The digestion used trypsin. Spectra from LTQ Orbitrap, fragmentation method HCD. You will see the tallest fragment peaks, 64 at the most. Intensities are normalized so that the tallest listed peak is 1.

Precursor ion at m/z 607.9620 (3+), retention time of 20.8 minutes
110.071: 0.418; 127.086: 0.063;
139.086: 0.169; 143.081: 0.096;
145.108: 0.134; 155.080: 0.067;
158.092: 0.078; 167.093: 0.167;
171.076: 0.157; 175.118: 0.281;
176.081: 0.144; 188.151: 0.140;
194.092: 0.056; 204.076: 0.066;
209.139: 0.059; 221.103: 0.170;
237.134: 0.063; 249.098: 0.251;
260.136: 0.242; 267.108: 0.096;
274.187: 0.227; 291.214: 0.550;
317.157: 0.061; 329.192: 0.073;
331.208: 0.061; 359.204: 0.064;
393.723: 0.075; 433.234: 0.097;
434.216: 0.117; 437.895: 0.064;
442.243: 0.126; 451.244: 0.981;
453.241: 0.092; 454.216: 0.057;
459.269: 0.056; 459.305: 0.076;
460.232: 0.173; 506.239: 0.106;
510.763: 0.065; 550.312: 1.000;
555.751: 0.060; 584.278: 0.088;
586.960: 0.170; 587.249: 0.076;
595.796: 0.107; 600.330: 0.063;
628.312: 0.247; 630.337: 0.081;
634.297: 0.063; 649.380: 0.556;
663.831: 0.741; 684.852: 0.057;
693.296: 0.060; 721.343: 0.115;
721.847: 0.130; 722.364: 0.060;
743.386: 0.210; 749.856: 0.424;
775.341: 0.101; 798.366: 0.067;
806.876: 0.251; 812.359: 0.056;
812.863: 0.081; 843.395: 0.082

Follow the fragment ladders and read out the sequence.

The neutral mass calculated from the precursor m/z 607.9620 and charge 3+ is 1820.864 Da.

The y series goes from the C-terminus, and its starting value is water plus a proton (19.018):
y1 291.214: +272.196 = K(+144.10)
y2 451.244: +160.030 = C(+57.02)
y3 550.312: +99.068 = V
y4 649.380: +99.068 = V
From the end of the y ladder to the whole peptide (MH+): 1172.49 = residues left unassigned

Stepping through the b ions from the N-terminus, beginning from a proton (1.007):
b1 260.136: +259.129 = D with the terminal +144.10
b2 359.204: +99.068 = V
b3 506.239: +147.035 = M(+15.99)
b4 634.297: +128.058 = Q

b 634.297 plus y 649.380 differs from the neutral mass plus two protons by 539.20 = residues left unassigned

Putting the steps together: [+144.1021]-DVM[+15.9949]Q<539.20>VVC[+57.0215]K[+144.1021]. This is not a full sequence.

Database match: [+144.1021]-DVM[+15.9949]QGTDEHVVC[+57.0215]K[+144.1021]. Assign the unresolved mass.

539.20 Da is GTDEH, whose residues add up to 539.198.
Total: 1820.864 Da calculated, 1820.864 Da from the precursor.

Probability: 99%
Fragment matches: immonium H 110.071, tag ion 145.108, int(HV-28) 209.139, int(HV) 237.134, int(EH-18) 249.098, b1 260.136, int(EH) 267.108, y1-17 274.187, y1 291.214, a2 331.208, b2 359.204, y5(2+) 393.723, y2-18 433.234, y2-17 434.216, b3-64 442.243, y2 451.244, b3 506.239, y3 550.312, b9(2+) 587.249, b4 634.297, y4 649.380, b6-17 775.341, b7-64 843.395